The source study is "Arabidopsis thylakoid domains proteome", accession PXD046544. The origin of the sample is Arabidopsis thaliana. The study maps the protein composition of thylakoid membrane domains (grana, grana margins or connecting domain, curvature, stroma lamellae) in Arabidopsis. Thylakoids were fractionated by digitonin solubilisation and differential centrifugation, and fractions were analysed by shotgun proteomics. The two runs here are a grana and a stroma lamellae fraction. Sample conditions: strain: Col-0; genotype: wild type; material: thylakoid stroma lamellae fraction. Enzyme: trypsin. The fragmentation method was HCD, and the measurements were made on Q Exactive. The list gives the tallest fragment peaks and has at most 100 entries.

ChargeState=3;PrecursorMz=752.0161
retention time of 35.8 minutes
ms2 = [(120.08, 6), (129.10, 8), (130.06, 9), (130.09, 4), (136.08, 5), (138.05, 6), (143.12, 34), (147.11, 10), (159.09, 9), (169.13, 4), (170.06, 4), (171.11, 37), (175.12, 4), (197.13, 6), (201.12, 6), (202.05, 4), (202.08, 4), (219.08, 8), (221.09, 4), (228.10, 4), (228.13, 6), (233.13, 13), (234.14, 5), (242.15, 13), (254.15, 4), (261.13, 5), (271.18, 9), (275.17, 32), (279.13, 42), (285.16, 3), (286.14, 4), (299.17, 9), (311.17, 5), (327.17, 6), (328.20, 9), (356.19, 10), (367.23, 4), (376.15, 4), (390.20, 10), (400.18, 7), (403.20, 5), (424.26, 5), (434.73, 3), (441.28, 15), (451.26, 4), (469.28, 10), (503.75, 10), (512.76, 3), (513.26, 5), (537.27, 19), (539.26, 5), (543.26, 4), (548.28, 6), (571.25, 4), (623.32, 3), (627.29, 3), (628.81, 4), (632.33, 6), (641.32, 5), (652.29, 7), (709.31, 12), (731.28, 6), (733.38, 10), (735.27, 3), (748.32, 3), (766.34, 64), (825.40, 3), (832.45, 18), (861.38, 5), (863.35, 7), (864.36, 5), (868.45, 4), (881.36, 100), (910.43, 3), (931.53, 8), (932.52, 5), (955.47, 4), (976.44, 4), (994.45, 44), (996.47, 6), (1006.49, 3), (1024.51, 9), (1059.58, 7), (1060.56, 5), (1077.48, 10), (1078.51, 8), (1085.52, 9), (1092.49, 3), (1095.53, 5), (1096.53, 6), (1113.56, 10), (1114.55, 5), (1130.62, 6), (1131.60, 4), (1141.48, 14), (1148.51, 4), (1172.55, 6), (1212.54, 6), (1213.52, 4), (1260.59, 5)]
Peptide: GLAGGLN[Deamidated]GLNSSAM[Oxidation]IDGGDFDGAK
Conf.: probable
Runners-up: GLAGGLNGLN[Deamidated]SSAM[Oxidation]IDGGDFDGAK (outside chance)
Modifications: deamidation on N7 and oxidation on M14
Chemical formula: C93H148N26O37S
Mass error: +2.0 ppm
Bonds covered: 16 of 23
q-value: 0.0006
Neutral mass: 2253.026 Da
Residues whose order the peaks leave open: G1-L2, N7-N10, S11-A13, G22-A23
Ions assigned under the best match: 147.11 (y1 +K), 275.17 (y3 +GA), 390.20 (y4 +D), 537.27 (y5 +F), 652.29 (y6 +D), 709.31 (y7 +G), 766.34 (y8 +G), 881.36 (y9 +D), 994.45 (y10 +I), 1141.48 (y11 +M[Oxidation]), 571.25 (y11 2+), 171.11 (b2 +GL), 242.15 (b3 +A), 299.17 (b4 +G), 356.19 (b5 +G), 469.28 (b6 +L), 868.45 (b10), 1113.56 (b13 +SSA), 1260.59 (b14 +M[Oxidation]), 129.10 (y1-H2O), 130.09 (y1-NH3), 201.12 (y2-NH3), 748.32 (y8-H2O), 863.35 (y9-H2O), 976.44 (y10-H2O), 1077.48 (y11-CH4SO), 451.26 (b6-H2O), 623.32 (b8-H2O), 1024.51 (b12-H2O), 1095.53 (b13-H2O), 1096.53 (b13-NH3), 143.12 (a2), 271.18 (a4), 328.20 (a5), 441.28 (a6), 202.08 (int. NS), 219.08 (int. AM[Oxidation]), 228.13 (int. LN), 233.13 (int. M[Oxidation]I-CO), 261.13 (int. M[Oxidation]I), 285.16 (int. GLN), 376.15 (int. M[Oxidation]ID), 400.18 (int. N[Deamidated]GLN), 120.08 (imm. F)